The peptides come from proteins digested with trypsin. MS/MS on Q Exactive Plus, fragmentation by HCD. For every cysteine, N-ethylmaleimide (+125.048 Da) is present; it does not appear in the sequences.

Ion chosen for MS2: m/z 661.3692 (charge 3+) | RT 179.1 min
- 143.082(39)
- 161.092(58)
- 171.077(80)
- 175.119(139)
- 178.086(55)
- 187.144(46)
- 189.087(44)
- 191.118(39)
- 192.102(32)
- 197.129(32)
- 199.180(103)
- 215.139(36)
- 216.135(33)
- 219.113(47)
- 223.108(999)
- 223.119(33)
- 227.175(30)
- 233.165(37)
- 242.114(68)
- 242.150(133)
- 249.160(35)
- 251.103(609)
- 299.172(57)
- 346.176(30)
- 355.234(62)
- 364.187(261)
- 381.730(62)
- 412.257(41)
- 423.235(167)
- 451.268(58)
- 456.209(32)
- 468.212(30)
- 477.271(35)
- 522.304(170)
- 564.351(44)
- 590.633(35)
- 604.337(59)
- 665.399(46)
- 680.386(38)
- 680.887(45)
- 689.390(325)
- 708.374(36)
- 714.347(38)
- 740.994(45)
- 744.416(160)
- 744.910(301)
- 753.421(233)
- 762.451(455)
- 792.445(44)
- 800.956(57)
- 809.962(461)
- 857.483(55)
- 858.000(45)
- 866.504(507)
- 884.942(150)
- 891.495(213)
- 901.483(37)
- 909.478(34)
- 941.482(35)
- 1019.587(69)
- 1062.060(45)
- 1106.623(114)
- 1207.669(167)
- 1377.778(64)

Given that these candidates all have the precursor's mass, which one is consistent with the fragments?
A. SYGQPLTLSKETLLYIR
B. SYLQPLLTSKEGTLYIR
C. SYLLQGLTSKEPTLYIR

Answer: C
b and y ions matched in the spectrum: 5 for A, 8 for B and 19 for C.

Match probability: 0.99
Identified fragments: 175.119 [y1], 451.268 [y3], 564.351 [y4], 665.399 [y5], 762.451 [y6], 381.730 [y6²⁺], 891.495 [y7], 1019.587 [y8], 1106.623 [y9], 1207.669 [y10], 604.337 [y10²⁺], 1377.778 [y12], 689.390 [y12²⁺], 753.421 [y13²⁺], 809.962 [y14²⁺], 866.504 [y15²⁺], 251.103 [b2], 364.187 [b3], 477.271 [b4], 680.386 [y12-H2O²⁺], 744.416 [y13-H2O²⁺], 744.910 [y13-NH3²⁺], 800.956 [y14-H2O²⁺], 346.176 [b3-H2O], 223.108 [a2], 161.092 [internal TS-CO], 171.077 [internal TS-H2O], 187.144 [internal LT-CO], 189.087 [internal TS], 197.129 [internal LT-H2O], 199.180 [internal LL-CO], 215.139 [internal LT], 216.135 [internal SK], 227.175 [internal LL], 242.150 [internal LQ], 299.172 [internal LQG], 355.234 [internal LLQ], 412.257 [internal LLQG], 680.887 [y12-H2O²⁺+i]